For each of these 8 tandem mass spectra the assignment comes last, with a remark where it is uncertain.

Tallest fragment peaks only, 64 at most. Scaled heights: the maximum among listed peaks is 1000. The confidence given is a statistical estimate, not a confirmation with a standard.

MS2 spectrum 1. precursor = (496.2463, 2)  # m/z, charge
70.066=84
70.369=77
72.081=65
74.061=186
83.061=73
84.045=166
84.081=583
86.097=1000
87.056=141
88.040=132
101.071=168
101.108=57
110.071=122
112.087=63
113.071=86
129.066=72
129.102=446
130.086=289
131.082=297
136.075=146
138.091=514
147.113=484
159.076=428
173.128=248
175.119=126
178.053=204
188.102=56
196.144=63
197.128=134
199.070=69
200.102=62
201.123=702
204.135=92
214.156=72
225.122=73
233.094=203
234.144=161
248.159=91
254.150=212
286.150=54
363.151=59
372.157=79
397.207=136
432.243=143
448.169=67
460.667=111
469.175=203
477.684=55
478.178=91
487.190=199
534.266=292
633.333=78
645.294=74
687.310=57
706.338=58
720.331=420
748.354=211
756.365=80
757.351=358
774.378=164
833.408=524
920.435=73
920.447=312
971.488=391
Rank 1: ASIE[Carbamidomethyl]HYSK
ID confidence: 75%
Runners-up: none found
Fragment matches: 86.097 (immonium L/I), 84.081 (immonium K-NH3), 833.408 (y6), 147.113 (y1), 129.102 (y1-H2O), 159.076 (b2), 720.331 (y5), 920.447 (y7), 131.082 (a2), 534.266 (y4), 130.086 (y1-NH3), 254.150 (b3-H2O), 487.190 (int. E[Carbamidomethyl]HY), 234.144 (y2), 136.075 (immonium Y), 397.207 (y3), 110.071 (immonium H), 101.108 (immonium K)

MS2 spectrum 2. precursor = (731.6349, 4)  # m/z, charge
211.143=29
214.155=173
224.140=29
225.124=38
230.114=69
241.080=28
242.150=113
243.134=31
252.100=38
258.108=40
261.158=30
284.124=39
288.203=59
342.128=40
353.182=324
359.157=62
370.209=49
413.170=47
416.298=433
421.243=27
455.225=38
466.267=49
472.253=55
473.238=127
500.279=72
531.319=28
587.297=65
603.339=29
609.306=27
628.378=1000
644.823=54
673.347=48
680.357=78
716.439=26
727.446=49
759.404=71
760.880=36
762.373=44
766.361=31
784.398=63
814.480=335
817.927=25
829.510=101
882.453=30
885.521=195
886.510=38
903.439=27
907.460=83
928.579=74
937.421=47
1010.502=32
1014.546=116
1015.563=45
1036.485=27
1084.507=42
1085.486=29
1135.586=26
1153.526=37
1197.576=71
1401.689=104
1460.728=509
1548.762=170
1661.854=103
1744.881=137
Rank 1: QLQIFFYNHIDFITQEASVPDIRK selected as M+1
ID confidence: 90%
Runners-up: none found
Monoisotopic mass: 2921.5076 Da
Residues the ladder does not order: Q1-L2, I4-E16, I22-K24
Fragment matches: 628.378 (y5), 416.298 (y3), 814.480 (y7), 353.182 (b3-NH3), 885.521 (y8), 214.155 (a2), 1548.762 (b12-H2O), 242.150 (b2), 1401.689 (b11-H2O), 1661.854 (b13-H2O), 230.114 (int. TQ), 587.297 (b9-H2O(2+)), 359.157 (int. TQE), 727.446 (y6), 370.209 (b3), 466.267 (b4-NH3), 258.108 (int. QE), 225.124 (b2-NH3), 1010.502 (b16-H2O(2+)), 261.158 (int. IF), 224.140 (b2-H2O), 531.319 (y4)

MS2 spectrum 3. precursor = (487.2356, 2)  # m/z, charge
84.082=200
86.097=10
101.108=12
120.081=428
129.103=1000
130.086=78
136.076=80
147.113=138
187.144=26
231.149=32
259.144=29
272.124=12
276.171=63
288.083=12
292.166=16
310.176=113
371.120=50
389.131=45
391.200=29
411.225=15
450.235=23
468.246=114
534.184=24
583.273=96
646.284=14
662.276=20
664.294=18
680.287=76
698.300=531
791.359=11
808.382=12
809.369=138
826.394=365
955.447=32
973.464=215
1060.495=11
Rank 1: [Carbamyl]-IASSDFYK
ID confidence: 30%
Runners-up: none found
Fragment matches: 129.103 (a1), 120.081 (immonium F), 973.464 (parent), 84.082 (immonium K-NH3), 147.113 (y1), 310.176 (y2), 136.076 (immonium Y), 130.086 (y1-NH3), 664.294 (b6), 292.166 (y2-H2O), 646.284 (b6-H2O), 101.108 (immonium K), 86.097 (immonium L/I)

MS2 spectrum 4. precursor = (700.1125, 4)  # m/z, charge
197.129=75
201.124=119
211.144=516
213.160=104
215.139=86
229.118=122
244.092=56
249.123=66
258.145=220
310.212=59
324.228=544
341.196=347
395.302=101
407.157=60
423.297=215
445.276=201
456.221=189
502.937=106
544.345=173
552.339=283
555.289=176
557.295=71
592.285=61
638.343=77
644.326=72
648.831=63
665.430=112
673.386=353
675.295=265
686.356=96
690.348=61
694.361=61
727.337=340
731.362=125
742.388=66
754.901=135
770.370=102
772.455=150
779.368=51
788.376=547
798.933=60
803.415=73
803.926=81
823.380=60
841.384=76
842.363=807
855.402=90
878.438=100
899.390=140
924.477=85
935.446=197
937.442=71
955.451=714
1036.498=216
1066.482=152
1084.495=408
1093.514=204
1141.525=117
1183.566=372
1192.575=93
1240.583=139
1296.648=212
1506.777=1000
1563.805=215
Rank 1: GADYIAVWGKHPEDVAAEIVEVGGAIK selected as M+3
ID confidence: 90%
Runners-up: none found
Monoisotopic mass: 2793.4337 Da
Residues the ladder does not order: G1-D3, I5-V7, W8-H11, P12-D14, V15-A16, A17-E18, G23-K27
Fragment matches: 955.451 (b18(2+)), 673.386 (y7), 445.276 (y5), 544.345 (y6), 772.455 (y8), 770.370 (b14(2+)), 855.402 (b16(2+)), 690.348 (b7), 407.157 (b4), 798.933 (y16(2+)), 244.092 (b3)

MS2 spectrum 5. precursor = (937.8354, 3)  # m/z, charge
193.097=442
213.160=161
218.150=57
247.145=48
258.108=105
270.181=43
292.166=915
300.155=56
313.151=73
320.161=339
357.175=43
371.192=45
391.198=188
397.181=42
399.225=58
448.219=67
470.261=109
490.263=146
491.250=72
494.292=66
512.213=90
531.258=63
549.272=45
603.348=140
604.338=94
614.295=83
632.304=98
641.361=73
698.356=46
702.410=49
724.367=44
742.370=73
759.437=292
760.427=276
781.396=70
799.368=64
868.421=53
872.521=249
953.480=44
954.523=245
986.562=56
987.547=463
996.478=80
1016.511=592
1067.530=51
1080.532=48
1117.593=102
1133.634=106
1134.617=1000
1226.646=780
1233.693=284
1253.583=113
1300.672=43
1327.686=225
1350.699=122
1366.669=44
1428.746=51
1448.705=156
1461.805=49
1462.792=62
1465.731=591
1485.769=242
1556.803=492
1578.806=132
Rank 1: LVGEALQKDPNNADLVFN[Deamidated]LGVLSANAK
ID confidence: 98%
Runners-up: none found
Monoisotopic mass: 2810.4814 Da
Mass error: +1.0 ppm
Residues the ladder does not order: L1-V2, L6-D9, P10-A13, S23-N25, A26-K27
Fragment matches: 1134.617 (y11), 1465.731 (b14), 987.547 (y10), 759.437 (y8), 1233.693 (y12), 872.521 (y9), 954.523 (b9), 213.160 (b2), 1448.705 (b14-NH3), 490.263 (y5), 603.348 (y6), 1578.806 (b15), 1350.699 (b13), 470.261 (b5), 258.108 (int. GEA), 1117.593 (y11-NH3), 512.213 (int. PNNAD), 781.396 (b15-NH3(2+)), 399.225 (b4), 218.150 (y2), 300.155 (int. ADL), 1461.805 (y14), 702.410 (y7), 247.145 (int. VF), 371.192 (int. GEAL), 724.367 (b14-H2O(2+)), 357.175 (int. VGEA), 270.181 (b3), 397.181 (int. PNNA)

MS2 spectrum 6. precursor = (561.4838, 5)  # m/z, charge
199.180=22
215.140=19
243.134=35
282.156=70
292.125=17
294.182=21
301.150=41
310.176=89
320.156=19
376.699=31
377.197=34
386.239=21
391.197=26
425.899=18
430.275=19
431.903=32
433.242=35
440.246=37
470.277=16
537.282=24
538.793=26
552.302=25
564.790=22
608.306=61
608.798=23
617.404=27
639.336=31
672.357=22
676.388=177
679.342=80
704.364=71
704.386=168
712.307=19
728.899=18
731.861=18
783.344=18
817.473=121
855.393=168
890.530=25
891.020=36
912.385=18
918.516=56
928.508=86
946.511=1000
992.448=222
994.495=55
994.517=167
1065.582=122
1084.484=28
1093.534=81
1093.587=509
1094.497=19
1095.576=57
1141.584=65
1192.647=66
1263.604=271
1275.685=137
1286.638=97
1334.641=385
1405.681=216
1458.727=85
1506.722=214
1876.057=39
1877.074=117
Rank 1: none found

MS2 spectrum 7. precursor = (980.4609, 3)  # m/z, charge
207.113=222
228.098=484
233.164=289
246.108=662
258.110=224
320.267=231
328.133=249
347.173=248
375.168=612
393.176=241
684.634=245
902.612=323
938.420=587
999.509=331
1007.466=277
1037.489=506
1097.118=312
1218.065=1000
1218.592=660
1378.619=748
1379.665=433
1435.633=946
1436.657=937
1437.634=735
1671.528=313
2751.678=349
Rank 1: TGSFISSTFYGDKLPDWVTEFNNE[Carbamidomethyl]K
ID confidence: 20%
Runners-up: TGSFISSTFYGDKLPDWVTE[Carbamidomethyl]FNNEK (15%)
Fragment matches for the first candidate: 246.108 (b3), 375.168 (b4-H2O), 938.420 (y7), 1037.489 (y8), 228.098 (b3-H2O), 393.176 (b4)

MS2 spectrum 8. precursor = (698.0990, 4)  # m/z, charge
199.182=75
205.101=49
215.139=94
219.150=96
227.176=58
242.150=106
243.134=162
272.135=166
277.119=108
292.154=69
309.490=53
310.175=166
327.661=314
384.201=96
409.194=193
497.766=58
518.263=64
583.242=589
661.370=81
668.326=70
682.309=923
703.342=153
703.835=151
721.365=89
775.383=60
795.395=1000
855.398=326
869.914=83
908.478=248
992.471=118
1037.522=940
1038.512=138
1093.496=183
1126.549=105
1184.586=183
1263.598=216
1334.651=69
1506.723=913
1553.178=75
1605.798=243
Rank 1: unknown

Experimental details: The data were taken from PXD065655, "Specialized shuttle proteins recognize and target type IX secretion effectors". The sample was obtained from Flavobacterium johnsoniae. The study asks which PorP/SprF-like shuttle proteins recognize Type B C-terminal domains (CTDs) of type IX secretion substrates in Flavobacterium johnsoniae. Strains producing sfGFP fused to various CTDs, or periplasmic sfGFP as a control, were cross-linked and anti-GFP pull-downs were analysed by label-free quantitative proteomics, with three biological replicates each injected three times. The protein sample was treated with trypsin for digestion. Measured on Q Exactive Plus. Where isotope peaks gave a fragment's charge, it was converted to its singly charged m/z.